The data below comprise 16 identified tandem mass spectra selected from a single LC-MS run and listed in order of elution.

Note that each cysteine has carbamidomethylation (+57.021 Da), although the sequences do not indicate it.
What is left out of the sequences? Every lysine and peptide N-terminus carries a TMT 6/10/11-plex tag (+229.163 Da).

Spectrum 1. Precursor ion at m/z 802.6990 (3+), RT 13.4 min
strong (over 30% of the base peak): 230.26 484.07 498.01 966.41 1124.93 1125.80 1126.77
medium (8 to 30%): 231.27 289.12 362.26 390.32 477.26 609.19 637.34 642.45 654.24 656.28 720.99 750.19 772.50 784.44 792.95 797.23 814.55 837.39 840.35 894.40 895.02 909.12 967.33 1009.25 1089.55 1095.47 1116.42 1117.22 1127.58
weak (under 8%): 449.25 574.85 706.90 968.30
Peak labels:
966.41,y8
484.07,y8²⁺
1095.47,y9 +E
706.90,y12²⁺ +PGY
1009.25,y15²⁺ +SCK
390.32,b1 +C
477.26,b2 +S
637.34,b3 +C
498.01,b4²⁺ +K
574.85,b6²⁺ +PG
656.28,b7²⁺ +Y
720.99,b8²⁺ +E
792.95,b10²⁺ +GS
1116.42,b15²⁺
362.26,a1
449.25,a2
967.33,y8 iso1
Interpretation: CSCKPGYEGSACQCQR
Estimated confidence: secure
Precursor mass error: +0.1 ppm | Matched intensity: 36% | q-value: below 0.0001 | Taxon: Mus musculus

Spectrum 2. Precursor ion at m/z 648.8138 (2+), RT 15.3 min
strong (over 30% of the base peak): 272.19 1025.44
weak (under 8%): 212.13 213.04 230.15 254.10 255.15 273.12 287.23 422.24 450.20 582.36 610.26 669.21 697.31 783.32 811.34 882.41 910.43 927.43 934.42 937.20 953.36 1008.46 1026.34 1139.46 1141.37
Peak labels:
272.19,y2 +PR
287.23,b1 +G
450.20,b2 +Y
610.26,b3 +C
697.31,b4 +S
811.34,b5 +N
910.43,b6 +V
1025.44,b7 +D
254.10,y2-H2O
255.15,y2-NH3
1008.46,b7-NH3
422.24,a2
783.32,a5
882.41,a6
1026.34,b7 iso1
Interpretation: GYCSNVDPR
Estimated confidence: secure
Precursor mass error: -0.1 ppm | Matched intensity: 90% | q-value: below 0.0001 | Taxon: Mus musculus

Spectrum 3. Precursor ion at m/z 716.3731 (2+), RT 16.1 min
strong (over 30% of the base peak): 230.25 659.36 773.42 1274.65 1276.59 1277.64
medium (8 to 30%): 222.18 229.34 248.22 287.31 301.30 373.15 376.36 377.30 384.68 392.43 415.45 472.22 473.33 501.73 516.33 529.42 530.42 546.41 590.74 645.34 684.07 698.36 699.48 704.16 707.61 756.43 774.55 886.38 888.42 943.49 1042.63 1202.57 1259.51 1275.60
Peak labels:
546.41,y5
773.42,y7 +NI
888.42,y8 +D
287.31,b1 +G
886.38,b6
943.49,b7 +G
1042.63,b8 +V
373.15,y3-NH3
472.22,y4-NH3
516.33,a3
659.36,b4 or y6
756.43,y7-NH3 or b5-NH3
707.61,precursor-H2O²⁺
774.55,y7 iso1
Interpretation: GQEDNIGVNTR
Estimated confidence: secure
Precursor mass error: -0.0 ppm | Matched intensity: 37% | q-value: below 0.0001 | Taxon: Mus musculus

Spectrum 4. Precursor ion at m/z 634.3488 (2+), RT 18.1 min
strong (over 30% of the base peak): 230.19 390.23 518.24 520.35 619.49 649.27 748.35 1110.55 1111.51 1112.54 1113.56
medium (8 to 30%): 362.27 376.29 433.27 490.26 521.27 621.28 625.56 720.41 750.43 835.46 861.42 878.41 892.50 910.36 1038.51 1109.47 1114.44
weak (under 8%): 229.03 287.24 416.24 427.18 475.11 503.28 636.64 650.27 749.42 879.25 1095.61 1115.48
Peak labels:
376.29,y1 +K
433.27,y2 +G
520.35,y3 +S
619.49,y4 +V
750.43,y5 +M
878.41,y6 +Q
390.23,b1 +C
518.24,b2 +Q
649.27,b3 +M
748.35,b4 +V
835.46,b5 +S
892.50,b6 +G
416.24,y2-NH3
503.28,y3-NH3
861.42,y6-NH3
362.27,a1
490.26,a2
621.28,a3
720.41,a4
625.56,precursor-H2O²⁺
521.27,y3 iso1
650.27,b3 iso1
749.42,b4 iso1
879.25,y6 iso1
Interpretation: CQMVSGK
Estimated confidence: secure
Precursor mass error: +0.0 ppm | Matched intensity: 55% | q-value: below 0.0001

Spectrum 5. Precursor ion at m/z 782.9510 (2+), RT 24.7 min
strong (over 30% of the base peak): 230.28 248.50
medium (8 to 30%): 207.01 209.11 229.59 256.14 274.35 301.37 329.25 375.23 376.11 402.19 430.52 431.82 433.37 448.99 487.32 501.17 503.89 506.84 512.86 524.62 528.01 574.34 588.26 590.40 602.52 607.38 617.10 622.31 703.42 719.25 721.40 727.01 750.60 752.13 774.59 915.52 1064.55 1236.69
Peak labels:
433.37,y2 +GK
721.40,y5 +SNS
1064.55,y8 +TIE
1236.69,y10 +TA
329.25,b1 +V
602.52,b4 +TAT
703.42,y5-H2O
301.37,a1
402.19,a2
574.34,a4
Interpretation: VTATIESNSGK
Estimated confidence: secure
Precursor mass error: +0.0 ppm | Matched intensity: 25% | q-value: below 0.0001

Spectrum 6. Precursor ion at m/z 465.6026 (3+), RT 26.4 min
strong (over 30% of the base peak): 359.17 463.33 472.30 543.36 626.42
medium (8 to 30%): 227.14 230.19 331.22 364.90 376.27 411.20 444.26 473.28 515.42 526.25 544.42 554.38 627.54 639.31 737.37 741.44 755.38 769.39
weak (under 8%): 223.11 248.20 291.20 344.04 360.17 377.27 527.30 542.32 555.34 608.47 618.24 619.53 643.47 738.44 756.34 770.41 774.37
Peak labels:
376.27,y1 +K
463.33,y2 +S
626.42,y3 +Y
755.38,y4 +E
359.17,b1 +E
472.30,b2 +L
543.36,b3 +A
769.39,b5 +PE
737.37,y4-H2O
331.22,a1
444.26,a2
515.42,a3
360.17,b1 iso1
377.27,y1 iso1
473.28,b2 iso1
544.42,b3 iso1
627.54,y3 iso1
738.44,y4-H2O iso1
756.34,y4 iso1
770.41,b5 iso1
Interpretation: ELAPEYSK
Estimated confidence: secure
Precursor mass error: +0.1 ppm | Matched intensity: 76% | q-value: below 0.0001 | Taxon: Mus musculus

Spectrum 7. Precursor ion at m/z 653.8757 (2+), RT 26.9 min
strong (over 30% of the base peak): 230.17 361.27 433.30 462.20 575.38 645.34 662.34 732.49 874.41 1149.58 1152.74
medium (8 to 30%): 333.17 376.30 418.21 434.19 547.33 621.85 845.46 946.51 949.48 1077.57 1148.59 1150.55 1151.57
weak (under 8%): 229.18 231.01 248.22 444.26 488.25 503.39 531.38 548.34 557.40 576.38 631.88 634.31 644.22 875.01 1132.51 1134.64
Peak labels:
376.30,y1 +K
433.30,y2 +G
548.34,y3 +D
645.34,y4 +P
732.49,y5 +S
845.46,y6 +I
946.51,y7 +T
361.27,b1 +M
462.20,b2 +T
575.38,b3 +I
662.34,b4 +S
874.41,b6 +PD
531.38,y3-NH3
444.26,b2-H2O
557.40,b3-H2O
644.22,b4-H2O
333.17,a1
547.33,a3
634.31,a4
576.38,b3 iso1
Interpretation: MTISPDGK
Estimated confidence: secure
Precursor mass error: +0.0 ppm | Matched intensity: 62% | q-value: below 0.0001 | Taxon: Mus musculus

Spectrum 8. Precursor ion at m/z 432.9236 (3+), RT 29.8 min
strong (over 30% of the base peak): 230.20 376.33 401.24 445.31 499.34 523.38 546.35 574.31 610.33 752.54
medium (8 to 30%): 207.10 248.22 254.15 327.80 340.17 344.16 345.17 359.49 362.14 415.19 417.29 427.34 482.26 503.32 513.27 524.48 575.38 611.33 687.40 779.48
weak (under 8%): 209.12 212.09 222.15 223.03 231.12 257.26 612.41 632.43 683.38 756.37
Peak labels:
376.33,y1 +K
523.38,y2 +F
610.33,y3 +S
362.14,y4²⁺ +I
445.31,b2 +NT
574.31,b3 +E
687.40,b4 +I
756.37,b5-H2O
417.29,a2
546.35,a3
344.16,b1 or b4²⁺
524.48,y2 iso1
575.38,b3 iso1
611.33,y3 iso1
Interpretation: NTEISFK
Estimated confidence: secure
Precursor mass error: -0.1 ppm | Matched intensity: 53% | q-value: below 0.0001

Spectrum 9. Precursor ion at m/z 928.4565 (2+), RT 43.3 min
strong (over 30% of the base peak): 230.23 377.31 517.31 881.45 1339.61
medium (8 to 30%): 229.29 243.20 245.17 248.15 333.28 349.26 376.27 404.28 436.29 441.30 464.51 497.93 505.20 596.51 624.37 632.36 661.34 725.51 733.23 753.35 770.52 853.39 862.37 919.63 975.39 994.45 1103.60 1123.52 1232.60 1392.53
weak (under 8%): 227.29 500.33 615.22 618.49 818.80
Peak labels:
333.28,y3 +ASR
404.28,y4 +A
517.31,y5 +L
632.36,y6 +D
862.37,y8 +ET
975.39,y9 +L
1103.60,y10 +Q
1232.60,y11 +E
1392.53,y12 +C
377.31,b1 +F
624.37,b3 +SC
753.35,b4 +E
881.45,b5 +Q
994.45,b6 +L
1123.52,b7 +E
1339.61,b9 +TD
245.17,y2-NH3
500.33,y5-NH3
615.22,y6-NH3
349.26,a1
436.29,a2
853.39,a5
919.63,precursor-H2O²⁺
Interpretation: FSCEQLETDLAASR
Estimated confidence: secure
Precursor mass error: -0.0 ppm | Matched intensity: 63% | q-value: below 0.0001 | Taxon: Mus musculus

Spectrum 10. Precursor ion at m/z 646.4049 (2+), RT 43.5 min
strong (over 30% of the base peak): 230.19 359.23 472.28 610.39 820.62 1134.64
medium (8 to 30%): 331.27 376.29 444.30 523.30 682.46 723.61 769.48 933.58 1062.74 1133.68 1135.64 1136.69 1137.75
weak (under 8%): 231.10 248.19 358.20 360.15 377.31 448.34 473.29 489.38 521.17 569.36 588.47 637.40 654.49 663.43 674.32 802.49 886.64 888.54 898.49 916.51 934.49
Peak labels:
376.29,y1 +K
523.30,y2 +F
610.39,y3 +S
723.61,y4 +L
820.62,y5 +P
933.58,y6 +L
359.23,b1 +E
472.28,b2 +L
569.36,b3 +P
682.46,b4 +L
769.48,b5 +S
916.51,b6 +F
358.20,y1-H2O
802.49,y5-H2O
898.49,b6-H2O
331.27,a1
444.30,a2
654.49,a4
888.54,a6
637.40,precursor-H2O²⁺
360.15,b1 iso1
377.31,y1 iso1
473.29,b2 iso1
934.49,y6 iso1
Interpretation: ELPLSFK
Estimated confidence: probable
Next best: ELPISFK (outside chance)
Precursor mass error: -0.1 ppm | Matched intensity: 67% | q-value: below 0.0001

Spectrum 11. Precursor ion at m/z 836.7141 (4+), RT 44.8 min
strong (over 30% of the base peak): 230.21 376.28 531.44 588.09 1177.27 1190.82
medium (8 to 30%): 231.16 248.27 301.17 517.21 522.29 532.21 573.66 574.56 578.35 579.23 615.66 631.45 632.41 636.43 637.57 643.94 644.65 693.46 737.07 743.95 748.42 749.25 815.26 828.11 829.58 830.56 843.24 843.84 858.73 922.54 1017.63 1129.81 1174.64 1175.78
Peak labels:
376.28,y1 +K
631.45,y4 +PSA
615.66,y8²⁺
643.94,y9²⁺ +G
737.07,y10²⁺ +W
858.73,y12²⁺ +GW
531.44,b5²⁺
1174.64,b6 +L
588.09,b6²⁺
636.43,b7²⁺ +P
815.26,b10²⁺ +LED
843.84,b11²⁺ +G
1175.78,b6 iso1
Interpretation: DKEETLPLEDGWWGPGSKPSAK
Estimated confidence: probable
Precursor mass error: +0.0 ppm | Matched intensity: 40% | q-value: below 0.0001 | Taxon: Mus musculus

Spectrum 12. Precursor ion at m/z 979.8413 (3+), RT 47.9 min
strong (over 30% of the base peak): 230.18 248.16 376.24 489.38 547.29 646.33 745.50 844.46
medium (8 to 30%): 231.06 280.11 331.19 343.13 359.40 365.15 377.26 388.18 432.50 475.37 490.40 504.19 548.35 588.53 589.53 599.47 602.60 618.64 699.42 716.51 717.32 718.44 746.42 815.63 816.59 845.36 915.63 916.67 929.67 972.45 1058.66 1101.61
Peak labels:
376.24,y1 +K
489.38,y2 +L
588.53,y3 +V
716.51,y4 +Q
815.63,y5 +V
929.67,y6 +N
1058.66,y7 +E
331.19,b1 +T
547.29,b3 +TD
646.33,b4 +V
745.50,b5 +V
844.46,b6 +V
915.63,b7 +A
972.45,b8 +G
1101.61,b9 +E
699.42,y4-NH3
377.26,y1 iso1
490.40,y2 iso1
589.53,y3 iso1
916.67,b7 iso1
Interpretation: TTDVVVAGEFDQGSDEENVQVLK
Estimated confidence: secure
Precursor mass error: +0.0 ppm | Matched intensity: 64% | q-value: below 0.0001 | Taxon: Mus musculus

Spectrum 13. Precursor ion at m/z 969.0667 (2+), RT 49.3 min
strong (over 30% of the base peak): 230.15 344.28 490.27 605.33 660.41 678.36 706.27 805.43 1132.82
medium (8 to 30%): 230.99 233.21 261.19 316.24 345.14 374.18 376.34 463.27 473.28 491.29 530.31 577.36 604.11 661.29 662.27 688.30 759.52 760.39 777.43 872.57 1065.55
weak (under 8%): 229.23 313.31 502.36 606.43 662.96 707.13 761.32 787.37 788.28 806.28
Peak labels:
376.34,y1 +K
490.27,y2 +N
660.41,y4 +GI
759.52,y5 +V
872.57,y6 +I
1132.82,y8 +PY
344.28,b1 +N
491.29,b2 +F
605.33,b3 +N
706.27,b4 +T
805.43,b5 +V
1065.55,b7 +PY
688.30,b4-H2O
787.37,b5-H2O
316.24,a1
463.27,a2
577.36,a3
678.36,a4
777.43,a5
473.28,b2-H2O or y2-NH3
606.43,b3 iso1
661.29,y4 iso1
707.13,b4 iso1
760.39,y5 iso1
806.28,b5 iso1
Interpretation: NFNTVPYIVGINK
Estimated confidence: secure
Precursor mass error: +0.0 ppm | Matched intensity: 71% | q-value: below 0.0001

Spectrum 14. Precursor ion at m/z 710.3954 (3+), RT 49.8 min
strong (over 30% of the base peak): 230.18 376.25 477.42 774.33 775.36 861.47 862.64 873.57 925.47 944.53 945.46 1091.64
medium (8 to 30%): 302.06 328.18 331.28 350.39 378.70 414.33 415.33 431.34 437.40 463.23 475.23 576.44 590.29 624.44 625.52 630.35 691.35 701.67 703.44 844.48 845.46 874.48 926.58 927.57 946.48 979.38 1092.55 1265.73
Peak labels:
376.25,y1 +K
477.42,y2 +T
624.44,y3 +F
925.47,y6 +PGM(+15.99)
463.23,y6²⁺
414.33,b2 +AI
630.35,b4 +SE
774.33,b6 +SG
873.57,b7 +V
437.40,b7²⁺
944.53,b8 +A
1091.64,b9 +F
845.46,a7
625.52,y3 iso1
775.36,b6 iso1
874.48,b7 iso1
926.58,y6 iso1
945.46,b8 iso1
1092.55,b9 iso1
Interpretation: AISESGVAFIPGM(+15.99)FTK
Estimated confidence: secure
Precursor mass error: -0.0 ppm | Matched intensity: 59% | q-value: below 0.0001 | Taxon: Mus musculus

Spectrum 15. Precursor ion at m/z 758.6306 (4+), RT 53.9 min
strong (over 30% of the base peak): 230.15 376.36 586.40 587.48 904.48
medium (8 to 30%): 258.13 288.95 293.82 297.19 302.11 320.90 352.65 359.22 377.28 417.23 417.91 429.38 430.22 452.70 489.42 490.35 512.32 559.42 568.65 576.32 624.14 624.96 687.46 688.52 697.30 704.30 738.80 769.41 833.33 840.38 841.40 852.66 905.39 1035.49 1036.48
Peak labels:
376.36,y1 +K
489.42,y2 +I
586.40,y3 +P
293.82,y3²⁺
687.46,y4 +T
429.38,b2 +AQ
576.32,b3 +M(+15.99)
704.30,b4 +Q
833.33,b5 +E
904.48,b6 +A
1035.49,b7 +M
359.22,y1-NH3
377.28,y1 iso1
490.35,y2 iso1
587.48,y3 iso1
905.39,b6 iso1
1036.48,b7 iso1
Interpretation: AQM(+15.99)QEAMTQEVSDVFSDTTTPIK
Estimated confidence: probable
Precursor mass error: +0.0 ppm | Matched intensity: 60% | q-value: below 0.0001 | Taxon: Mus musculus

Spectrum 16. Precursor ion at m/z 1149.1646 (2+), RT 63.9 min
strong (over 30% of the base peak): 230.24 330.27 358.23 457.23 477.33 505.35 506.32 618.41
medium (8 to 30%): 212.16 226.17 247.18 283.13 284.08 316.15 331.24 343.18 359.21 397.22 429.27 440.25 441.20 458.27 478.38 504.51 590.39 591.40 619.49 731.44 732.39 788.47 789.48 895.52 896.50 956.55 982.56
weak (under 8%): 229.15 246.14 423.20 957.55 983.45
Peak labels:
246.14,y2 +AR
457.23,y4 +PN
895.52,y8
982.56,y9 +S
358.23,b1 +Q
505.35,b2 +F
618.41,b3 +L
731.44,b4 +L
788.47,b5 +G
956.55,b7 +PA
229.15,y2-NH3
343.18,y3-NH3
440.25,y4-NH3
330.27,a1
477.33,a2
590.39,a3
359.21,b1 iso1
458.27,y4 iso1
506.32,b2 iso1
619.49,b3 iso1
789.48,b5 iso1
Interpretation: QFLLGPAFLVSPVLEPNAR
Estimated confidence: secure
Precursor mass error: +0.0 ppm | Matched intensity: 72% | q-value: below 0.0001 | Taxon: Mus musculus

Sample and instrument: Sample: Mus musculus. Digest: trypsin. The peptides were measured on Orbitrap Eclipse. Fragments were measured at unit resolution, so match them within 0.5 m/z.